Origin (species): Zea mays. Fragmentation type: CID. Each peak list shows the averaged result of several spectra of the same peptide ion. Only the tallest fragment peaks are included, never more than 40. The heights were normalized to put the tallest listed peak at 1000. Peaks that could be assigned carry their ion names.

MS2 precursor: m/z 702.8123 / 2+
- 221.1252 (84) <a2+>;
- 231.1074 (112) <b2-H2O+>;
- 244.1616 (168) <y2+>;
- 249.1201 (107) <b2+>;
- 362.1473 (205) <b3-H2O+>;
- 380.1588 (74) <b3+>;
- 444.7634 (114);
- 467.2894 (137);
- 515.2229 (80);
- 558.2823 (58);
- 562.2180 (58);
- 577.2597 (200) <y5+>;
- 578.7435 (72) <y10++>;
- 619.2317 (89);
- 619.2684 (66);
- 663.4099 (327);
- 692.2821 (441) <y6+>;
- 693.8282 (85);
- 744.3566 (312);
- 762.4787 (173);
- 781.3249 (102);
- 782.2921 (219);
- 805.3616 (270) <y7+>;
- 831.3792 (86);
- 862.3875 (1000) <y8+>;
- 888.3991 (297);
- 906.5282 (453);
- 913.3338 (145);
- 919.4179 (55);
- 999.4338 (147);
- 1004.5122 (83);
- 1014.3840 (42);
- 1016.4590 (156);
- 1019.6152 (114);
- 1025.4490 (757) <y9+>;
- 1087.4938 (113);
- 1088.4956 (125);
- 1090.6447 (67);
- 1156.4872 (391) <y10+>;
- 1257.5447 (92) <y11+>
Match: FTMYGLDMSDPK (99%)
Molecular formula: C62H93N13O20S2
Monoisotopic mass: 1403.6101 Da
Bond coverage: 8 of 11